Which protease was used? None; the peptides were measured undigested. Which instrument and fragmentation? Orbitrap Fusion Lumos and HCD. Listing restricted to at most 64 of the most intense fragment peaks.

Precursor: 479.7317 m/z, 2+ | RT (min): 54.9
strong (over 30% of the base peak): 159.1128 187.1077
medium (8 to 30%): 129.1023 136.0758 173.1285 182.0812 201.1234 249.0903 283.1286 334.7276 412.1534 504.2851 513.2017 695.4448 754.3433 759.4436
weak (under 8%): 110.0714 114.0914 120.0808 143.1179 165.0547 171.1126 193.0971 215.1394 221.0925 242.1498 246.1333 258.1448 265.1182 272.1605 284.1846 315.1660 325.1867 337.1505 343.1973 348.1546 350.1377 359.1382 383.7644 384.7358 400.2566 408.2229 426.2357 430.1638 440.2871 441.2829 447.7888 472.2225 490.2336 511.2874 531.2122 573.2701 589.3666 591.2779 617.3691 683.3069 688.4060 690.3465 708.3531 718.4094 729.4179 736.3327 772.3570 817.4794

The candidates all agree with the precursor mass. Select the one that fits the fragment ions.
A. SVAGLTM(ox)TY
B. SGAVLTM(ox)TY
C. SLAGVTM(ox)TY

Selected: A, SVAGLTM(ox)TY.

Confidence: 99%
Labelled peaks:
136.0758  Y immonium
143.1179  internal-VA-28
159.1128  a_2
171.1126  internal-VA
182.0812  y_1
187.1077  b_2
215.1394  internal-LT
242.1498  internal-AGL
249.0903  internal-TM(ox)
258.1448  b_3
265.1182  y_2-18
272.1605  internal-GLT
283.1286  y_2
315.1660  b_4
343.1973  internal-AGLT
350.1377  internal-TM(ox)T
412.1534  y_3-18
430.1638  y_3
511.2874  b_6-18
513.2017  y_4-18
531.2122  y_4
683.3069  y_6-18
708.3531  y_7-64
754.3433  y_7-18
772.3570  y_7